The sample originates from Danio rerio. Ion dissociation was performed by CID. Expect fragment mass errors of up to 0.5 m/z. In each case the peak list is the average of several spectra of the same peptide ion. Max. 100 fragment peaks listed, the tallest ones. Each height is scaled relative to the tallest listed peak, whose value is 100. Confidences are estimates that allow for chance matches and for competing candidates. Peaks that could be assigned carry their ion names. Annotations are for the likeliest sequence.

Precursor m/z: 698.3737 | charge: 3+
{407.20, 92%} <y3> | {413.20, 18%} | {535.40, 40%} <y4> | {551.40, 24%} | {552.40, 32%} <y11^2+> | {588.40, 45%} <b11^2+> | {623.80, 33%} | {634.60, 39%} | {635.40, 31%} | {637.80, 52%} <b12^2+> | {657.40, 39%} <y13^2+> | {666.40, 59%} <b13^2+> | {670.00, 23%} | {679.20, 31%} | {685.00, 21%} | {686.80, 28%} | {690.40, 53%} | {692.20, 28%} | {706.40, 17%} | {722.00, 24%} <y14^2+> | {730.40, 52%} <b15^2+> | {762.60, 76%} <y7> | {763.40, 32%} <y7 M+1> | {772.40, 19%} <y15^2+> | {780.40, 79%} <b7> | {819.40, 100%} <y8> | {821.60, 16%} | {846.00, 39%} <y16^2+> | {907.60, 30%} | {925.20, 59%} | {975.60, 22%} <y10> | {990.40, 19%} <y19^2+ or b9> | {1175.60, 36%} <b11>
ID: IAAFFTEPIQGVGGAVQYPK (confident)
PTMs: none
Formula: C99H149N23O27
Share of listed intensity explained: 66%
Bond coverage: 12 of 19
Order not shown by the fragments: I1-F4, P8-I9, G14-A15, Y18-K20